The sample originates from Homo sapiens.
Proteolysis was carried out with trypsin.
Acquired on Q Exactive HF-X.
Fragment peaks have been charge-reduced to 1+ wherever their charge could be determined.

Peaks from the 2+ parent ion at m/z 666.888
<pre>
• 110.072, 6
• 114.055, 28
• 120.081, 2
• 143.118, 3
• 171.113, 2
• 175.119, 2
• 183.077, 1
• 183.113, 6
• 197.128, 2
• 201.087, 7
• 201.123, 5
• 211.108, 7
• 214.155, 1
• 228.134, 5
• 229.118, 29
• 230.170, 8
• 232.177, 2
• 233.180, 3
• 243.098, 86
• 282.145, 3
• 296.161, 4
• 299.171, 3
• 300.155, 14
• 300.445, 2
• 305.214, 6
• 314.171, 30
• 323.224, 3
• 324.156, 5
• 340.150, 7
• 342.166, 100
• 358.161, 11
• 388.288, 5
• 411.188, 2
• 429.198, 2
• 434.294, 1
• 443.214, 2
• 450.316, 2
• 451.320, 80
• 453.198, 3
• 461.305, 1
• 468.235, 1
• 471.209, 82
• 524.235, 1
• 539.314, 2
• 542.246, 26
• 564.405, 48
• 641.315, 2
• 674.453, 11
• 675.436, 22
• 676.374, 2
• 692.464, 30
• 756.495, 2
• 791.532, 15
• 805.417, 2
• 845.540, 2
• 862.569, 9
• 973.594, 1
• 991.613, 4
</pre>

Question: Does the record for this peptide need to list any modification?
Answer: Yes, the following: acetylation on the N-terminus and a TMTpro tag on K9.

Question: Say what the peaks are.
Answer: y1+ = 451.320, y2+ = 564.405, y3+ = 692.464, y4+ = 791.532, y5+ = 862.569, y6+ = 991.613, b1+ = 114.055, b2+ = 243.098, b3+ = 342.166, b4+ = 471.209, b5+ = 542.246, b6+ = 641.315, y1-NH3+ = 434.294, y3-H2O+ = 674.453, y3-NH3+ = 675.436, y5-NH3+ = 845.540, y6-H2O+ = 973.594, b3-H2O+ = 324.156, b4-H2O+ = 453.198, b5-H2O+ = 524.235, a3+ = 314.171, a4+ = 443.214, int. AV-CO = 143.118, int. AV = 171.113, int. EA-H2O = 183.077, int. EA = 201.087, int. EV-CO = 201.123, int. EV-H2O = 211.108, int. VQ = 228.134, int. EV = 229.118, int. VEA-H2O = 282.145, int. AVQ = 299.171, int. VEA = 300.155, int. EVE-H2O = 340.150, int. EVE = 358.161, int. EVEA = 429.198, whole tag = 305.214

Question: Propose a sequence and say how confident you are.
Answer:
  [Acetyl]-AEVEAVQLK[TMTpro] [firm]

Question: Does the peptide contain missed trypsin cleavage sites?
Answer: Missed cleavages: none.

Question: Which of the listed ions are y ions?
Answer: y1, y2, y3, y4, y5 and y6.

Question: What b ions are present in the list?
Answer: b1, b2, b3, b4, b5 and b6.